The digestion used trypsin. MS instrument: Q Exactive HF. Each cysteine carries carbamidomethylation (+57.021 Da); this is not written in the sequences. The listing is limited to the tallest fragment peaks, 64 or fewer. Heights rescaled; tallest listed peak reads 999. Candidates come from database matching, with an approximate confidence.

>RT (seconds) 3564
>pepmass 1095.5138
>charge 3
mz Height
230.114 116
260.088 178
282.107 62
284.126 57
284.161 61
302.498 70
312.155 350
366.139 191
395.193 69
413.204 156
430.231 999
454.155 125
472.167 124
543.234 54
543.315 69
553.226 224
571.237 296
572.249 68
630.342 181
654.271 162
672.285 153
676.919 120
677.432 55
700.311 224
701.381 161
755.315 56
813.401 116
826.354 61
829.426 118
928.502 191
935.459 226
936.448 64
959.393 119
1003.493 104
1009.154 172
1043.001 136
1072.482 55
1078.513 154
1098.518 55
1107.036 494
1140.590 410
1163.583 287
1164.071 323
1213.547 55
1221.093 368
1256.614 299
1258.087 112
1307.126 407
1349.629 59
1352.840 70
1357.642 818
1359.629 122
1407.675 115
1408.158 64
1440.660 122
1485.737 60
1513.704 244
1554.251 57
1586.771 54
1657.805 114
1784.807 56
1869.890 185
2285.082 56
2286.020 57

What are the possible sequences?
#1 DGSPDVTTADIGANTPDATKGCPDVQASLPDAK [very high]

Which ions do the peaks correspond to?
b3 at 260.088, PDA internal at 284.126, PDV internal at 312.155, y4-17 at 413.204, y4 at 430.231, b5-18 at 454.155, b5 at 472.167, y5 at 543.315, b6-18 at 553.226, b6 at 571.237, y6 at 630.342, b7-18 at 654.271, b7 at 672.285, y7 at 701.381, b8-18 at 755.315, b9-18 at 826.354, y8 at 829.426, y9 at 928.502, y18^2 at 935.459, b10 at 959.393, y30^3 at 1009.154, y20^2 at 1043.001, b11 at 1072.482, y21^2 at 1078.513, y22-17^2 at 1098.518, y22^2 at 1107.036, y11 at 1140.590, y23^2 at 1163.583, y24^2 at 1221.093, y25^2 at 1256.614, y26^2 at 1307.126, y13 at 1357.642, y14 at 1485.737, y15 at 1586.771, y16 at 1657.805, y18 at 1869.890